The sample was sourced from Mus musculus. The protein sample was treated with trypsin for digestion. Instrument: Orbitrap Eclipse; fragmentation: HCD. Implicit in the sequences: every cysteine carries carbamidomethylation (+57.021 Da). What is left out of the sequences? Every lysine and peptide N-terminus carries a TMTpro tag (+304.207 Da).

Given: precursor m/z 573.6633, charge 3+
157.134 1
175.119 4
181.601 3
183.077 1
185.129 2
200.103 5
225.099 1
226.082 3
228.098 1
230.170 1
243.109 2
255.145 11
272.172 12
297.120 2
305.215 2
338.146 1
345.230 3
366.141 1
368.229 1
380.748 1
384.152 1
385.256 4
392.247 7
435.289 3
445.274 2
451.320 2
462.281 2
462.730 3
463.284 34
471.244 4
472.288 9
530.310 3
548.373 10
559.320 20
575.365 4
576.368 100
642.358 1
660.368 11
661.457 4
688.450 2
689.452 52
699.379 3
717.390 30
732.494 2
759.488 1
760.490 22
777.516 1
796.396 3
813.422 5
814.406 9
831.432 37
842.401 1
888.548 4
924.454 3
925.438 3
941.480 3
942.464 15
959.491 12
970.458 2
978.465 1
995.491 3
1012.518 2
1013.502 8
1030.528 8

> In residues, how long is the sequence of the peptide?
The peptide has 14 residues.

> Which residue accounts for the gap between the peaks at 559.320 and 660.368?
Difference 101.048, in line with threonine (T) (residue mass 101.048).

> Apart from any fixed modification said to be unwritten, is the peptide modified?
No reportable modification.

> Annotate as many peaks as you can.
157.134 is internal AL-28, 175.119 is y1, 185.129 is internal AL, 200.103 is internal AQ, 243.109 is internal QN, 255.145 is y2-17, 272.172 is y2, 305.215 is whole tag, 368.229 is y3-17, 385.256 is y3, 392.247 is b1, 435.289 is a2, 445.274 is b2-18, 463.284 is b2, 471.244 is y9-18^2, 472.288 is y4, 548.373 is a3, 559.320 is y5, 576.368 is b3, 642.358 is y6-18, 660.368 is y6, 661.457 is a4, 689.452 is b4, 699.379 is y7-18, 717.390 is y7, 732.494 is a5, 760.490 is b5, 813.422 is y8-18, 814.406 is y8-17, 831.432 is y8, 888.548 is b6, 941.480 is y9-18, 942.464 is y9-17, 959.491 is y9, 1012.518 is y10-18, 1013.502 is y10-17, 1030.528 is y10

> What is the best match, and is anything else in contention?
SALLAQNGTSSLPR - 0.99

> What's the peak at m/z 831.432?
At m/z 831.432 the ion is y8, which denotes the last 8 residues (NGTSSLPR), charge 1+.